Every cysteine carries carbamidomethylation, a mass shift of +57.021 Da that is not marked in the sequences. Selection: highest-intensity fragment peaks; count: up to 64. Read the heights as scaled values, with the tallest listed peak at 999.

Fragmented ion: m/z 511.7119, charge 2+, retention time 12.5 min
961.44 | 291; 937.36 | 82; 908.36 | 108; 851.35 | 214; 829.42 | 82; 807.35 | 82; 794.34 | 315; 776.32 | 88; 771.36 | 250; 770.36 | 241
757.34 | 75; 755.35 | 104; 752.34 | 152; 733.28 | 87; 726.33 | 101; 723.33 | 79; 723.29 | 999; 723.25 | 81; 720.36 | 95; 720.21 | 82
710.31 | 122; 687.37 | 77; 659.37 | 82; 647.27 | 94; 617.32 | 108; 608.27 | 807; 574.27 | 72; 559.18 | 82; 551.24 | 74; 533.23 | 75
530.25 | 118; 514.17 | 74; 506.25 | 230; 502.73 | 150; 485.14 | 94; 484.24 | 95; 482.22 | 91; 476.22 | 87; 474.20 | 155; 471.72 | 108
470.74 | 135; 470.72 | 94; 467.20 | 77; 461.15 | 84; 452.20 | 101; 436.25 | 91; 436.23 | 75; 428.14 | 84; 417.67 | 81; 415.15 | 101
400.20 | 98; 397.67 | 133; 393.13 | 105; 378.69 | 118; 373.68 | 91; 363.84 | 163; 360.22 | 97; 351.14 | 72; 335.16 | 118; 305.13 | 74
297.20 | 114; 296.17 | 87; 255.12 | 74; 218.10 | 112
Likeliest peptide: GGGGADGDASMK (prob. 85%)
Molecular formula: C38H63N13O18S
Backbone bonds with an ion: 5 of 11
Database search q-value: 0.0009
From protein: Pyruvate, phosphate dikinase (CCNA_01538, A0A0H3C7L8)
Species: Caulobacter vibrioides
Order not fixed by the main ion series: G7-K12
Peak labels:
961.44 | 291 unknown; 937.36 | 82 unknown; 908.36 | 108 y10; 851.35 | 214 y9; 829.42 | 82 unknown; 807.35 | 82 unknown; 794.34 | 315 y8; 776.32 | 88 y8-H2O; 771.36 | 250 unknown; 770.36 | 241 unknown
757.34 | 75 unknown; 755.35 | 104 unknown; 752.34 | 152 unknown; 733.28 | 87 unknown; 726.33 | 101 unknown; 723.33 | 79 unknown; 723.29 | 999 y7; 723.25 | 81 unknown; 720.36 | 95 unknown; 720.21 | 82 unknown
710.31 | 122 unknown; 687.37 | 77 unknown; 659.37 | 82 unknown; 647.27 | 94 unknown; 617.32 | 108 unknown; 608.27 | 807 y6; 574.27 | 72 unknown; 559.18 | 82 unknown; 551.24 | 74 unknown; 533.23 | 75 y5-H2O
530.25 | 118 unknown; 514.17 | 74 unknown; 506.25 | 230 unknown; 502.73 | 150 unknown; 485.14 | 94 unknown; 484.24 | 95 unknown; 482.22 | 91 unknown; 476.22 | 87 unknown; 474.20 | 155 y11-H2O²⁺; 471.72 | 108 unknown
470.74 | 135 unknown; 470.72 | 94 unknown; 467.20 | 77 unknown; 461.15 | 84 unknown; 452.20 | 101 unknown; 436.25 | 91 unknown; 436.23 | 75 unknown; 428.14 | 84 unknown; 417.67 | 81 y9-NH3²⁺; 415.15 | 101 b6
400.20 | 98 unknown; 397.67 | 133 y8²⁺; 393.13 | 105 unknown; 378.69 | 118 unknown; 373.68 | 91 unknown; 363.84 | 163 unknown; 360.22 | 97 unknown; 351.14 | 72 unknown; 335.16 | 118 unknown; 305.13 | 74 unknown
297.20 | 114 unknown; 296.17 | 87 unknown; 255.12 | 74 unknown; 218.10 | 112 unknown

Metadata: In terms of species, the sample is from Caulobacter vibrioides NA1000. Sample conditions: strain: NA1000; medium: PYE. Digestion enzyme: trypsin. Run on timsTOF Pro.